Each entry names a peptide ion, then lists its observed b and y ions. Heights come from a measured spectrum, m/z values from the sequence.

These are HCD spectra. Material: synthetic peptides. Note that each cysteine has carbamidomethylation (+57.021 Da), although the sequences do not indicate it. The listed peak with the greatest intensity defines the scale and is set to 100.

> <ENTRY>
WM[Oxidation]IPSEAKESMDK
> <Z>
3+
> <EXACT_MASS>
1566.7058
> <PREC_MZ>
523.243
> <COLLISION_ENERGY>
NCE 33
mz | Height | assignment
147.113 | 29 | y1
262.140 | 9 | y2
334.122 | 21 | b2
369.179 | 4 | y6++
404.697 | 12 | y7++
447.206 | 3 | b3
480.212 | 10 | y4
512.734 | 4 | y9++
561.261 | 100 | y10++
609.255 | 17 | y5
617.803 | 14 | y11++
691.321 | 7 | y12++
737.350 | 9 | y6
808.387 | 11 | y7
937.430 | 8 | y8
1024.462 | 10 | y9
1121.514 | 37 | y10
END

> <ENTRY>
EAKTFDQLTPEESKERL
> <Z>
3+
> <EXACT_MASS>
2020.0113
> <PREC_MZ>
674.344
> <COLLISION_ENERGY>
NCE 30
mz | Height | assignment
132.102 | 1 | y1
201.087 | 2 | b2
288.203 | 4 | y2
316.690 | 2 | y5++
329.182 | 3 | b3
381.211 | 2 | y6++
410.695 | 4 | b7++
417.246 | 5 | y3
430.230 | 4 | b4
445.733 | 2 | y7++
467.237 | 3 | b8++
494.259 | 82 | y8++
517.761 | 5 | b9++
544.783 | 17 | y9++
577.298 | 2 | b5
601.325 | 1 | y10++
632.373 | 13 | y5
665.354 | 3 | y11++
692.325 | 5 | b6
722.868 | 5 | y12++
761.415 | 15 | y6
796.402 | 6 | y13++
820.384 | 14 | b7
846.926 | 11 | y14++
867.415 | 1 | b15++
890.458 | 11 | y7
910.973 | 3 | y15++
933.468 | 7 | b8
987.511 | 100 | y8
1034.515 | 5 | b9
1088.558 | 15 | y9
1201.642 | 2 | y10
1444.728 | 1 | y12
END

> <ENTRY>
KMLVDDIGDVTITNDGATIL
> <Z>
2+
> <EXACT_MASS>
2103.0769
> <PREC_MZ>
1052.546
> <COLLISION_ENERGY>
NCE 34
mz | Height | assignment
132.102 | 16 | y1
245.186 | 65 | y2
260.143 | 20 | b2
346.234 | 13 | y3
373.227 | 46 | b3
472.295 | 72 | b4
543.779 | 10 | b10++
587.322 | 52 | b5
594.302 | 41 | b11++
701.368 | 32 | b13++
702.349 | 81 | b6
703.362 | 26 | y7
758.390 | 8 | b14++
804.410 | 8 | y8
815.433 | 100 | b7
815.903 | 9 | b15++
844.414 | 25 | b16++
872.455 | 24 | b8
930.456 | 8 | b18++
987.482 | 93 | b9
1086.550 | 89 | b10
1187.598 | 67 | b11
1300.682 | 64 | b12
1401.729 | 13 | b13
1402.742 | 12 | y14
END

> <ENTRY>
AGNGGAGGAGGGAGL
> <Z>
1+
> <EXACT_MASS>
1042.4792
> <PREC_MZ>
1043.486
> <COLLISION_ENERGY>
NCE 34
mz | Height | assignment
129.066 | 11 | b2
132.102 | 7 | y1
189.123 | 32 | y2
243.109 | 100 | b3
260.160 | 22 | y3
300.130 | 98 | b4
317.182 | 13 | y4
357.152 | 62 | b5
374.203 | 18 | y5
428.189 | 85 | b6
431.225 | 55 | y6
485.210 | 39 | b7
502.262 | 37 | y7
542.232 | 36 | b8
559.283 | 28 | y8
613.269 | 28 | b9
616.305 | 56 | y9
670.290 | 13 | b10
687.342 | 12 | y10
727.312 | 8 | b11
744.363 | 11 | y11
784.333 | 13 | b12
801.385 | 15 | y12
855.370 | 11 | b13
912.392 | 8 | b14
END

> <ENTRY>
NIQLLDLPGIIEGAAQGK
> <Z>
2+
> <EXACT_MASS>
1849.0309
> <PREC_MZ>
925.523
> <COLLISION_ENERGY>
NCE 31
mz | Height | assignment
147.113 | 2 | y1
204.134 | 4 | y2
228.134 | 20 | b2
332.193 | 3 | y3
356.193 | 49 | b3
403.230 | 8 | y4
469.277 | 33 | b4
474.267 | 6 | y5
520.790 | 3 | y11++
531.289 | 15 | y6
582.361 | 9 | b5
660.331 | 11 | y7
697.388 | 18 | b6
773.415 | 12 | y8
810.472 | 7 | b7
886.499 | 2 | y9
943.521 | 6 | y10
1040.573 | 100 | y11
1153.658 | 17 | y12
1268.684 | 28 | y13
1381.769 | 17 | y14
1494.853 | 8 | y15
END

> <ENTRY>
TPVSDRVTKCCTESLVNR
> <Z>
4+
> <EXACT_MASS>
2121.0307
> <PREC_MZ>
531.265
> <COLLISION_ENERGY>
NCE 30
mz | Height | assignment
175.119 | 25 | y1
199.108 | 14 | b2
251.161 | 2 | y4++
289.162 | 13 | y2
298.176 | 3 | b3
388.230 | 31 | y3
435.541 | 3 | b11+++
469.224 | 8 | b12+++
501.314 | 17 | y4
541.608 | 6 | y13+++
569.753 | 2 | y9++
588.346 | 51 | y5
608.961 | 56 | y15+++
611.966 | 4 | b16+++
633.800 | 3 | y10++
641.984 | 95 | y16+++
652.808 | 4 | b11++
674.335 | 100 | y17+++
717.389 | 21 | y6
755.405 | 3 | b7
818.437 | 9 | y7
912.938 | 7 | y15++
962.472 | 3 | y16++
978.467 | 4 | y8
END

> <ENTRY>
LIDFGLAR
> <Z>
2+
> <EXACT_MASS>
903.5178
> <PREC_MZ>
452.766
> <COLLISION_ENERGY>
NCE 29
mz | Height | assignment
175.119 | 4 | y1
227.175 | 12 | b2
246.156 | 1 | y2
282.169 | 1 | y5++
342.202 | 6 | b3
359.240 | 1 | y3
396.224 | 1 | y7++
416.262 | 12 | y4
546.292 | 1 | b5
563.330 | 26 | y5
678.357 | 100 | y6
791.441 | 12 | y7
END

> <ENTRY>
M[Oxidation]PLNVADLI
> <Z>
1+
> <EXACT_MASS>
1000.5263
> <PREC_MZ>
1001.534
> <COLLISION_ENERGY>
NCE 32
mz | Height | assignment
245.095 | 74 | b2
245.186 | 8 | y2
358.180 | 93 | b3
472.222 | 100 | b4
571.291 | 85 | b5
642.328 | 23 | b6
644.361 | 6 | y6
757.355 | 34 | b7
870.439 | 8 | b8
END

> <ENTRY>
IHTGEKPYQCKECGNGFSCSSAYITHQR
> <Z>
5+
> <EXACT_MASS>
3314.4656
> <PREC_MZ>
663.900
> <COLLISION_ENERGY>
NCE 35
mz | Height | assignment
175.119 | 18 | y1
181.100 | 2 | y4+++
220.622 | 9 | y3++
251.150 | 88 | b2
271.146 | 13 | y4++
303.178 | 21 | y2
327.688 | 8 | y5++
352.198 | 12 | b3
409.219 | 17 | b4
440.236 | 37 | y3
444.738 | 8 | y7++
488.254 | 7 | y8++
531.770 | 9 | y9++
538.262 | 6 | b5
541.284 | 100 | y4
607.785 | 3 | b10++
611.785 | 9 | y10++
620.610 | 7 | b16+++
654.368 | 63 | y5
655.301 | 17 | y11++
666.357 | 4 | b6
698.644 | 5 | b18+++
728.836 | 3 | y12++
754.654 | 2 | y19+++
757.346 | 4 | y13++
814.368 | 4 | y14++
817.432 | 48 | y6
888.469 | 24 | y7
975.501 | 17 | y8
1062.533 | 13 | y9
1222.563 | 3 | y10
1309.595 | 3 | y11
END

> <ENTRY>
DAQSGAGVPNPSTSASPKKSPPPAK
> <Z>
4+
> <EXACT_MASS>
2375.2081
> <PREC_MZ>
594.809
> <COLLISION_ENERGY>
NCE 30
mz | Height | assignment
147.113 | 14 | y1
187.071 | 10 | b2
218.150 | 3 | y2
315.130 | 6 | b3
402.162 | 4 | b4
475.295 | 3 | y9++
493.944 | 23 | y15+++
509.308 | 9 | y5
518.811 | 2 | y10++
530.221 | 5 | b6
531.958 | 2 | y16+++
564.309 | 51 | y17+++
587.242 | 13 | b7
597.846 | 5 | y12++
648.370 | 13 | y13++
686.310 | 10 | b8
691.886 | 10 | y14++
730.722 | 3 | y23+++
740.412 | 100 | y15++
797.433 | 17 | y16++
845.960 | 51 | y17++
949.583 | 4 | y9
1036.615 | 3 | y10
END

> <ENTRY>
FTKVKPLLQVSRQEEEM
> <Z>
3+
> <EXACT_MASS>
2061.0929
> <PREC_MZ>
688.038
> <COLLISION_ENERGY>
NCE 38
mz | Height | assignment
150.058 | 100 | y1
249.123 | 31 | b2
279.101 | 9 | y2
351.221 | 3 | b6++
377.218 | 26 | b3
407.763 | 4 | b7++
476.287 | 66 | b4
604.382 | 6 | b5
793.914 | 10 | y13++
814.519 | 6 | b7
821.346 | 11 | y6
827.986 | 5 | b14++
892.507 | 10 | b15++
908.378 | 66 | y7
927.603 | 5 | b8
958.019 | 5 | y16++
1007.446 | 58 | y8
1055.661 | 5 | b9
1135.505 | 43 | y9
1248.589 | 14 | y10
1361.673 | 5 | y11
1458.726 | 35 | y12
END

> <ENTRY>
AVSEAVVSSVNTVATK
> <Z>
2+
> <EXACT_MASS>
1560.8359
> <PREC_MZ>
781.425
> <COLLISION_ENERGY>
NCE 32
mz | Height | assignment
147.113 | 12 | y1
171.113 | 30 | b2
248.160 | 10 | y2
258.145 | 15 | b3
319.198 | 30 | y3
387.187 | 38 | b4
410.232 | 2 | y8++
418.266 | 12 | y4
458.225 | 51 | b5
519.314 | 11 | y5
557.293 | 27 | b6
633.357 | 19 | y6
656.361 | 7 | b7
732.425 | 12 | y7
743.393 | 2 | b8
819.457 | 30 | y8
906.489 | 95 | y9
1005.557 | 100 | y10
1104.626 | 40 | y11
1175.663 | 19 | y12
1304.706 | 5 | y13
1391.738 | 10 | y14
END

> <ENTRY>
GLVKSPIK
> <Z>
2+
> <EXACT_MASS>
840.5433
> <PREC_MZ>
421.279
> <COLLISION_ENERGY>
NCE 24
mz | Height | assignment
147.113 | 77 | y1
171.113 | 54 | b2
243.158 | 1 | b5++
260.197 | 4 | y2
270.181 | 16 | b3
286.692 | 4 | y5++
291.684 | 8 | b6++
336.226 | 79 | y6++
348.226 | 1 | b7++
357.250 | 17 | y3
392.768 | 15 | y7++
398.276 | 10 | b4
444.282 | 52 | y4
485.308 | 20 | b5
572.377 | 84 | y5
582.361 | 18 | b6
671.445 | 100 | y6
695.445 | 48 | b7
784.529 | 1 | y7
END

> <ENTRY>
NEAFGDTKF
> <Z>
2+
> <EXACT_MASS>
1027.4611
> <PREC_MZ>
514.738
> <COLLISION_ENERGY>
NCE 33
mz | Height | assignment
166.086 | 55 | y1
244.093 | 100 | b2
294.181 | 39 | y2
315.130 | 51 | b3
357.676 | 7 | y6++
395.229 | 37 | y3
510.256 | 11 | y4
567.277 | 57 | y5
714.346 | 47 | y6
785.383 | 69 | y7
914.425 | 6 | y8
END